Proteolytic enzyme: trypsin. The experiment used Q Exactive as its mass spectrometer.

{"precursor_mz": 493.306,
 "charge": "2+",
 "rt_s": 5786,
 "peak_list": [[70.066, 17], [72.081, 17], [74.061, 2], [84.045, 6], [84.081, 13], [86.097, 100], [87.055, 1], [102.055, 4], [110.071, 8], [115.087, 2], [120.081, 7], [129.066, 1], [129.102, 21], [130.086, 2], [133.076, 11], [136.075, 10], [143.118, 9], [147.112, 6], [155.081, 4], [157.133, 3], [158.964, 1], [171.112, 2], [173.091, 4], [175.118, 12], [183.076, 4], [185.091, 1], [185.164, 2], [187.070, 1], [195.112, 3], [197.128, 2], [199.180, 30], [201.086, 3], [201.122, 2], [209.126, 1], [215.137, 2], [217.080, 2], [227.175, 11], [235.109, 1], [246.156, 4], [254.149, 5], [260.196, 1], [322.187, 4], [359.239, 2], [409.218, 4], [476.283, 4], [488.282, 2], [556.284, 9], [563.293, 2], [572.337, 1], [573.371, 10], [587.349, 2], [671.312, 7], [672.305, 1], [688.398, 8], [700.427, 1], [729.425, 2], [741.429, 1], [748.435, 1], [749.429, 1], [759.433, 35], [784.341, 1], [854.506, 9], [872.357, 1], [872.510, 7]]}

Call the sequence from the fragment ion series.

The 2+ precursor at m/z 493.306 corresponds to a neutral mass of 984.597 Da.

y series | from C-terminus | start H2O + H+ (19.018):
y1 175.118: +156.100 = R
y2 246.156: +71.038 = A
y3 359.239: +113.083 = L/I
y5 573.371: +214.132 = a gap consistent with L/I + T
y6 688.398: +115.027 = D
y7 759.433: +71.035 = A
y8 872.510: +113.077 = L/I
Gap from the last y ion to MH+: 113.09 = L/I

Together the steps give LLAD[214.132 Da]LAR, with each open stretch written as its mass. Read L as L or I.

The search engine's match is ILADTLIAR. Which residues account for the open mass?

214.132 Da is TL, whose residues add up to 214.132.
Whole peptide: calculated 984.597 Da, measured 984.597.

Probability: 0.99
Explained peaks:
immonium L/I	86.10
y7	759.43
a2	199.18
y1	175.12
b2	227.18
y5	573.37
y8-H2O	854.51
y6	688.40
y8	872.51
y2	246.16
immonium T	74.06
internal TL-H2O	197.13
internal DT	217.08
internal TL	215.14
y3	359.24
internal AD	187.07
y7-H2O	741.43